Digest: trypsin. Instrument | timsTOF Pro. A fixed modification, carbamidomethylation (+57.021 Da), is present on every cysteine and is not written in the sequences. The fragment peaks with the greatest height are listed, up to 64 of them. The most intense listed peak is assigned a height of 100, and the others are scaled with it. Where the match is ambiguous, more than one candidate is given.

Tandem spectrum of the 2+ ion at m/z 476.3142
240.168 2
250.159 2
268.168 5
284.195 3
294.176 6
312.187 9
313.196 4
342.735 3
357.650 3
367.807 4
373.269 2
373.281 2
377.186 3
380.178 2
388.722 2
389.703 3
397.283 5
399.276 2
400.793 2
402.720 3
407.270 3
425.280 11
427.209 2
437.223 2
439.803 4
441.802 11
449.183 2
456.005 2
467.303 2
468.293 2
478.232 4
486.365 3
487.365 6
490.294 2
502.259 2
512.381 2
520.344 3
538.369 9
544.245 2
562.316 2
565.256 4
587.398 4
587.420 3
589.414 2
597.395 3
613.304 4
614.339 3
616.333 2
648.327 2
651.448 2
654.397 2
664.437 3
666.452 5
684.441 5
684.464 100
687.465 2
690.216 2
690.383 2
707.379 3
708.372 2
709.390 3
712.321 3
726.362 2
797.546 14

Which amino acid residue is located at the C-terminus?
Lysine (K)

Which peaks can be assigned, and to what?
y6+ (684.464), y7+ (797.546), b3+ (268.168), y6-H2O+ (666.452), y5+ (587.420), y6++ (342.735), y4+ (486.365), a3+ (240.168), y7++ (399.276), y3+ (373.281), b3-H2O+ (250.159), p-H2O++ (467.303)

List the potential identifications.
GPLPTILIK
Probability: 99%